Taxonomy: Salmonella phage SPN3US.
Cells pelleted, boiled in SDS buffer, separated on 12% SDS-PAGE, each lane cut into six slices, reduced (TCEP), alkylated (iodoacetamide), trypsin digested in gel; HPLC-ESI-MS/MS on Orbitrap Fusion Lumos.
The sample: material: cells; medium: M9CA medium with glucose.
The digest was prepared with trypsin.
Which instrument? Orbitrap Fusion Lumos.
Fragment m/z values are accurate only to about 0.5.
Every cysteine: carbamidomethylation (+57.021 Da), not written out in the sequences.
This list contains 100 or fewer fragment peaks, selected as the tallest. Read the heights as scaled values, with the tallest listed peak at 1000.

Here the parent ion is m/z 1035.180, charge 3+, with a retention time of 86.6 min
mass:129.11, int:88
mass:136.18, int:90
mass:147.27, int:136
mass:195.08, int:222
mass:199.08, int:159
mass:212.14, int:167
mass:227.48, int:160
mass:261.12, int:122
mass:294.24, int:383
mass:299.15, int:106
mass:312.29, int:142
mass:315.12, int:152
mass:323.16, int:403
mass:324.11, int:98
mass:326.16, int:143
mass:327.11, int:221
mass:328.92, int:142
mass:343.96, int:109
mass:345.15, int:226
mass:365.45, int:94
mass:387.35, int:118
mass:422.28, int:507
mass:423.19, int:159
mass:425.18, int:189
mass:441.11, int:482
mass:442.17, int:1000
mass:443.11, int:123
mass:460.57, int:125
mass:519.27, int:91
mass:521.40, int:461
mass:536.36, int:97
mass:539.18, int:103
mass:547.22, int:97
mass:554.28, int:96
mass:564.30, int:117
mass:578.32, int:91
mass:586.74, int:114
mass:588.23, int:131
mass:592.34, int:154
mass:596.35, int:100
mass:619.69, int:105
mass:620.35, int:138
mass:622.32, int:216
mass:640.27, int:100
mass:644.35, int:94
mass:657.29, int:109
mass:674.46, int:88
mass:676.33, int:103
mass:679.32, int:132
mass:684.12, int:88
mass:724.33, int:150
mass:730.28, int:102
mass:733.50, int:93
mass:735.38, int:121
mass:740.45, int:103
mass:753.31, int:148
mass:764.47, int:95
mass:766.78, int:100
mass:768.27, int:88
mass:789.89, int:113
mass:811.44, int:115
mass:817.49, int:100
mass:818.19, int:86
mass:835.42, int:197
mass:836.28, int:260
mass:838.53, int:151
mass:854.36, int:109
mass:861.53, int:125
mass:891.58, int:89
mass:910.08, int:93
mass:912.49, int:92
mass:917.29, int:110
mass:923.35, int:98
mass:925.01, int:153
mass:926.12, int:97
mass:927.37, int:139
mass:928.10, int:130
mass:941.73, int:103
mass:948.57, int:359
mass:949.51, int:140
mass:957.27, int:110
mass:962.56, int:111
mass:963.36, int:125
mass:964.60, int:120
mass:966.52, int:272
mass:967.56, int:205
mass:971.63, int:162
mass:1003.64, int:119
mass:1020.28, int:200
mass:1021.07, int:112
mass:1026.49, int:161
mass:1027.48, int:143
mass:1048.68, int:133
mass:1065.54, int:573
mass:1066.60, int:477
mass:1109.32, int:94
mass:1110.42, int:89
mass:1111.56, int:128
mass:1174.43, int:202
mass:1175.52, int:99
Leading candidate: GHQVVASSSLVPNNDPTLLFTN(+0.98)AGM(+15.99)NQFK, moderate / GHQVVASSSLVPNNDPTLLFTNAGM(+15.99)NQ(+0.98)FK, very weak
Neutral mass: 3102.518 Da
Labelled peaks, assuming the first:
129.11	y1-H2O
195.08	b2
261.12	b5++
294.24	y2
323.16	b3
422.28	y3
423.19	y3 13C
519.27	y4-NH3
521.40	b5
536.36	y4
592.34	b6
679.32	b7
740.45	y6
753.31	b15++
811.44	y7
835.42	b9-H2O
948.57	b10-H2O
966.52	b10
967.56	b10 13C
971.63	y17++
1020.28	y18++
1027.48	y9
1065.54	b11
1066.60	b11 13C